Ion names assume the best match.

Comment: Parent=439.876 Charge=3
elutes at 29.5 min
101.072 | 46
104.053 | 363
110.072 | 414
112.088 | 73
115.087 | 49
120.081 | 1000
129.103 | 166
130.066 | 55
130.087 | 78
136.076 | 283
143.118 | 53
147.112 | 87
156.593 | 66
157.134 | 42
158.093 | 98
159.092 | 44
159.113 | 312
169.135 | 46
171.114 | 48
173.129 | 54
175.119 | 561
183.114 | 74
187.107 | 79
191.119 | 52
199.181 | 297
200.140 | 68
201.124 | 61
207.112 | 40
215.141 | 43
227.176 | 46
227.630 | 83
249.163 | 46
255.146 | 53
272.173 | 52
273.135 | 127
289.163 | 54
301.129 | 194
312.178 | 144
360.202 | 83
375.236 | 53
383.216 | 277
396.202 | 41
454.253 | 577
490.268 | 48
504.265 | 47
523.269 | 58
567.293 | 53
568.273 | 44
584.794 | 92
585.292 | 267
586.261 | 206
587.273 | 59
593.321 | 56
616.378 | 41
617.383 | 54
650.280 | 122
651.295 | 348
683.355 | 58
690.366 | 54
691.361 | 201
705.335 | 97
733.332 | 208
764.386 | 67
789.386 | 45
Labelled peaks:
175.119,y1
312.178,y2
156.593,y2^2+
383.216,y3
454.253,y4
227.630,y4^2+
585.292,y5
789.386,y7
301.129,b2
586.261,b5
733.332,b6
158.093,y1-NH3
568.273,y5-NH3
396.202,b3-H2O
273.135,a2
705.335,a6
104.053,imm. M
110.072,imm. H
112.088,imm. R-NH3
120.081,imm. F
136.076,imm. Y
Proposed sequence: HYIDGFMAAHR
Certainty: 0.99
Modified residues: none | Molecular formula: C59H84N18O15S | Calculated monoisotopic mass: 1316.6084 Da | Backbone bonds with an ion: 8 of 10 | Protein: Methyltransferase (FRAAL4484, Q0RHA5) | Protein positions: 27-37 | Organism: Frankia alni | Observed mass: 1316.606 Da

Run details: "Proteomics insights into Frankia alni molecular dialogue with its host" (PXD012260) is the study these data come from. Species of origin: Frankia alni ACN14a. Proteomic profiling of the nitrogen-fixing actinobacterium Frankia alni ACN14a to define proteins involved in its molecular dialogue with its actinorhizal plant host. The proteins underwent trypsin digestion. Analysis was carried out on Q Exactive.